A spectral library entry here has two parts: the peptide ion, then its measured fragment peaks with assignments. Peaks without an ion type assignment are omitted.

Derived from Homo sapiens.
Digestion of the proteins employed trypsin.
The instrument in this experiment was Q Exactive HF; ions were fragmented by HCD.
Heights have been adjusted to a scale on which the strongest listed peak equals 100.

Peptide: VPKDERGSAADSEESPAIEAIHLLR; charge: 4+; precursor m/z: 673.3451
1. 197.128 (22) (b2)
2. 288.202 (41) (y2)
3. 355.159 (35) (int. KDE-H2O)
4. 373.171 (53) (int. KDE)
5. 401.285 (36) (y3)
6. 440.258 (23) (b4)
7. 538.343 (60) (y4)
8. 566.845 (77) (y10 2+)
9. 584.303 (14) (y16 3+)
10. 610.365 (23) (y11 2+)
11. 651.429 (26) (y5)
12. 722.468 (47) (y6)
13. 774.412 (16) (y14-NH3 2+)
14. 782.909 (16) (y14 2+)
15. 840.424 (15) (y15 2+)
16. 851.515 (100) (y7)
17. 964.601 (45) (y8)
18. 1035.634 (27) (y9)
19. 1132.680 (82) (y10)
20. 1219.725 (23) (y11)
Confidence: fairly confident

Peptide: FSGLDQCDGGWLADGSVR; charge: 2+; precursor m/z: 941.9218
1. 143.117 (7) (int. GL-CO)
2. 159.090 (13) (Imm-W)
3. 171.112 (5) (int. GL)
4. 175.119 (31) (y1)
5. 187.107 (6) (int. SV)
6. 207.112 (14) (a2)
7. 217.096 (17) (b2-H2O)
8. 235.107 (23) (b2)
9. 244.092 (17) (int. DQ)
10. 274.118 (55) (b3-H2O)
11. 274.185 (5) (y2)
12. 286.139 (15) (int. GLD)
13. 292.128 (38) (b3)
14. 373.170 (21) (int. SGLD)
15. 418.239 (100) (y4)
16. 502.231 (14) (b5-H2O)
17. 520.241 (7) (b5)
18. 533.265 (40) (y5)
19. 604.304 (79) (y6)
20. 717.387 (67) (y7)
21. 903.458 (26) (y8)
22. 960.489 (23) (y9)
23. 1017.512 (86) (y10)
24. 1132.538 (58) (y11)
25. 1235.540 (82) (y12)
26. 1346.583 (19) (y13-NH3)
27. 1363.610 (46) (y13)
28. 1478.627 (76) (y14)
Confidence: confident